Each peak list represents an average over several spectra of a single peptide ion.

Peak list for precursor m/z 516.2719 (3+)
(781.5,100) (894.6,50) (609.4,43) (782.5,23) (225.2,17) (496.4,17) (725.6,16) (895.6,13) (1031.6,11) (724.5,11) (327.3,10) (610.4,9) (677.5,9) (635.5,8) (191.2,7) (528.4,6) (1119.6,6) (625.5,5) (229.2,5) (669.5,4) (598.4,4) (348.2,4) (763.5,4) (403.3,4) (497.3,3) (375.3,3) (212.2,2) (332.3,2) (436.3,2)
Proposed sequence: PAFISHIGDISYAR
How sure: very high, 99%
Bonds covered: 7 of 13
Peak identities:
(781.5,100)[y7] (894.6,50)[y8] (609.4,43)[y5] (782.5,23)[y7 iso1] (225.2,17)[?] (496.4,17)[y4] (725.6,16)[y13²⁺] (895.6,13)[y8 iso1] (1031.6,11)[y9] (724.5,11)[y6] (327.3,10)[b6²⁺] (610.4,9)[y5 iso1] (677.5,9)[?] (635.5,8)[b6-H2O] (191.2,7)[?] (528.4,6)[?] (1119.6,6)[?] (625.5,5)[a6] (229.2,5)[y2-NH3] (669.5,4)[?] (598.4,4)[?] (348.2,4)[?] (763.5,4)[y7-H2O] (403.3,4)[b8-H2O²⁺] (497.3,3)[y4 iso1] (375.3,3)[?] (212.2,2)[?] (332.3,2)[?] (436.3,2)[?]

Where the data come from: Material from Zea mays was analysed. Note that fragmentation was by HCD. MS2 resolution: low (0.5 m/z tolerance).